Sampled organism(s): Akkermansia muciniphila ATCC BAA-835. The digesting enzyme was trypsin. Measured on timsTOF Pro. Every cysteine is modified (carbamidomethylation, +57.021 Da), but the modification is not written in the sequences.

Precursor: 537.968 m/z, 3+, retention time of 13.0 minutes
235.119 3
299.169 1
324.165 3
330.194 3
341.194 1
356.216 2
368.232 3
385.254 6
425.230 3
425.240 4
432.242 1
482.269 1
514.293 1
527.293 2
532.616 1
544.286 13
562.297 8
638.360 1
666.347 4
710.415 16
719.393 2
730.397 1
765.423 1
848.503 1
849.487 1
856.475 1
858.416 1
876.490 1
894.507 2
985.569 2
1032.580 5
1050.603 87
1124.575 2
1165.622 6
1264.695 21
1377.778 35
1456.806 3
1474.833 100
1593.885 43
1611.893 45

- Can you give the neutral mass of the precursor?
  First m/z − 1.00728, then × 3: 1610.882 Da.

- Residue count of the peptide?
  14 residues in total.

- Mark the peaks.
  y3 +PLR at 385.254, y4 +E at 514.293, y6 +PV at 710.415, y9 +PSR at 1050.603, y10 +D at 1165.622, y11 +V at 1264.695, y12 +L at 1377.778, y13 +P at 1474.833, b2 +HP at 235.119, b5 +LVD at 562.297, b13 2+ at 719.393, y3-NH3 at 368.232, y7-H2O at 848.503, y7-NH3 at 849.487, y9-H2O at 1032.580, y13-H2O at 1456.806, b3-H2O at 330.194, b5-H2O at 544.286, prec at 1611.893, internal PSR at 341.194, internal PLVD at 425.240, internal RPVE at 482.269

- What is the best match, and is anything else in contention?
  HPLVDPSRPVEPLR
Confidence in the match: near certain, 99%
Not ruled out: none

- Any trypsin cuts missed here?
  None present.

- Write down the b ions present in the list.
  b2, b5 and b13.

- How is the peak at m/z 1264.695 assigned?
  The signal at m/z 1264.695 is annotated y11: the last 11 residues (VDPSRPVEPLR), charge 1+.